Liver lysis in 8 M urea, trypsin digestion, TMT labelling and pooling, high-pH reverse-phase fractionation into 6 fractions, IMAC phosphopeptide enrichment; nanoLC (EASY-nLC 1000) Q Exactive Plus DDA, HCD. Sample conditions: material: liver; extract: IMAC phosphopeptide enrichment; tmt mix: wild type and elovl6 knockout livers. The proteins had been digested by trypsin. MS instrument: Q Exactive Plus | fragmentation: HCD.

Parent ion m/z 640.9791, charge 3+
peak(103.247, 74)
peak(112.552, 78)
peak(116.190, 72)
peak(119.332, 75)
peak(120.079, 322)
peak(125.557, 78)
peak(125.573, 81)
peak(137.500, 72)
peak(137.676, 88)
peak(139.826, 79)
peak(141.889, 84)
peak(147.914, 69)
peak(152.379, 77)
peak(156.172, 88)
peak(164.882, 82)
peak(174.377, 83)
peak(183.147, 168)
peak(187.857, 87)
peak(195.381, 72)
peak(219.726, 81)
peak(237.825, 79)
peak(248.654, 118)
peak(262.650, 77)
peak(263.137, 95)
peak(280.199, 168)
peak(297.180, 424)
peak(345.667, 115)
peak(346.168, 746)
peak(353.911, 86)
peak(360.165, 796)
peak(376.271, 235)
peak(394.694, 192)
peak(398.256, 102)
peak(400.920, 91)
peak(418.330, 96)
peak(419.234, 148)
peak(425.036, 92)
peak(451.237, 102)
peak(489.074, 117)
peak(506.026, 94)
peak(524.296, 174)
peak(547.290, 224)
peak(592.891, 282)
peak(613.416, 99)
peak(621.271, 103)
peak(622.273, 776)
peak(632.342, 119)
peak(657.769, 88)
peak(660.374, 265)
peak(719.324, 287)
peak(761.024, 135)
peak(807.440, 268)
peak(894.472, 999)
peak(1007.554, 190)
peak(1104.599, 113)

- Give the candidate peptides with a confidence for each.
  [TMT6plex]-S[Phospho]VGS[Phospho]PPISFLQRPF
Assignment confidence: 99%
Close rivals: n/a

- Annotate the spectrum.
  120.079 = immonium F, 263.137 = y2, 398.256 = b2-H3PO4, 419.234 = y3, 547.290 = y4, 622.273 = b4-H3PO4, 660.374 = y5, 719.324 = b5-H3PO4, 807.440 = y6, 894.472 = y7, 1007.554 = y8, 1104.599 = y9

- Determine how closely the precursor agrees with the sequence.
  A theoretical m/z of 640.9790 puts the error at +0.2 ppm.

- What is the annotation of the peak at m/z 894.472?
  What appears at m/z 894.472 is y7, namely the last 7 residues (SFLQRPF), charge 1+.

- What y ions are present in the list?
  y2, y3, y4, y5, y6, y7, y8 and y9.